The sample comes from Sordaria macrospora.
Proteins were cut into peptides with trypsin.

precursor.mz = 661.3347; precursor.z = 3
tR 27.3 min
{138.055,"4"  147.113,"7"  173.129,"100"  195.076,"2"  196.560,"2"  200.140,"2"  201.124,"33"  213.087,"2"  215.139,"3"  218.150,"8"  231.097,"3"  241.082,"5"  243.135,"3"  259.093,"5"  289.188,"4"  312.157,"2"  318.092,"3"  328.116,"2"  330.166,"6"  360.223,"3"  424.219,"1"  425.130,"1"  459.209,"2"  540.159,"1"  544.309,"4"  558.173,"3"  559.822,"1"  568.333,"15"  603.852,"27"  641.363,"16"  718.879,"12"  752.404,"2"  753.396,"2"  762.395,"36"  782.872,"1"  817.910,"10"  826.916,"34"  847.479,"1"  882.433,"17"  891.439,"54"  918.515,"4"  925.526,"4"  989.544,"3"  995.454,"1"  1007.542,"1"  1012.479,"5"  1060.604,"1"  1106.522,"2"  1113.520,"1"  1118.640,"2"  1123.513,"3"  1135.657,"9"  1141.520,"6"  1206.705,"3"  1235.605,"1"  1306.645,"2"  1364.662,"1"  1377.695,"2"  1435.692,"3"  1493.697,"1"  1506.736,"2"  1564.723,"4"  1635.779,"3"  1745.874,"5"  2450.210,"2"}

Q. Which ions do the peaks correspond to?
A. 173.13 -> a2, 891.44 -> y17++, 762.40 -> y15++, 826.92 -> y16++, 201.12 -> b2, 603.85 -> y12++, 882.43 -> y17-H2O++, 641.36 -> y7, 568.33 -> y11++, 718.88 -> y14++, 817.91 -> y16-H2O++, 1135.66 -> y11, 218.15 -> y2, 147.11 -> y1, 330.17 -> b3, 241.08 -> int EE-H2O, 259.09 -> int EE, 289.19 -> y3, 544.31 -> y6, 925.53 -> y9, 318.09 -> int SDD, 215.14 -> int LE-CO, 243.14 -> int LE, 231.10 -> int EE-CO, 1206.71 -> y12, 360.22 -> y4, 200.14 -> y2-H2O, 1118.64 -> y11-NH3, 753.40 -> y15-H2O++, 312.16 -> b3-H2O, 459.21 -> b4, 424.22 -> int PPSAA, 559.82 -> y11-NH3++

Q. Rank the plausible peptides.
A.
#1 SLEESDDAPIRQPPSAAAK: 99%